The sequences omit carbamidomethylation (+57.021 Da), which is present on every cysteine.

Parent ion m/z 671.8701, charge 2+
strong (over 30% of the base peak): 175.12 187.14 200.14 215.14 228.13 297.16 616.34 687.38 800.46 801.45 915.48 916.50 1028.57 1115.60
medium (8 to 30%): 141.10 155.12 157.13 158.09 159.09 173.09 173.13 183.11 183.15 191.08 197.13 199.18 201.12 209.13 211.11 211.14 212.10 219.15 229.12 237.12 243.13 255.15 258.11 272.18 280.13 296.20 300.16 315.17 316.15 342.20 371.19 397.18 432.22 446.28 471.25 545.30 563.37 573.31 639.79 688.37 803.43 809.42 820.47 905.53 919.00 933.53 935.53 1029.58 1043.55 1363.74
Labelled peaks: 175.12 y1 | 432.22 y3 | 545.30 y4 | 616.34 y5 | 687.38 y6 | 800.46 y7 | 915.48 y8 | 1028.57 y9 | 1115.60 y10 | 228.13 b2 | 315.17 b3 | 158.09 y1-NH3 | 211.11 b2-NH3 | 297.16 b3-H2O | 200.14 a2 | 173.13 int LS-CO | 183.11 int LS-H2O | 201.12 int LS | 229.12 int LD | 258.11 int QE | 300.16 int DLA | 316.15 int SLD | 342.20 int LDL | 371.19 int LQE
Top hit: NLSLDLAALQER, probability 99%
Modifications: none; Monoisotopic mass: 1341.7252 Da; Precursor mass error: +0.3 ppm; Bonds covered: 9 of 11; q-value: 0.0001; From protein: D-3-phosphoglycerate dehydrogenase (MMYC01_200358, A0A175WHI2); Position in protein: 28-39; Species: Madurella mycetomatis; Order taken from the database: N1-L2, Q10-E11

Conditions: Taxon: Madurella mycetomatis. The sample: strain: MM55; material: mycelia; treatment: iron limitation; time: 7 days; medium: iron-deplete yeast nitrogen base with glucose and glutamine, pH 6.5; extract: SDS lysate, FASP tryptic digest. The protein sample was treated with trypsin for digestion. MS/MS on Q Exactive, fragmentation by HCD.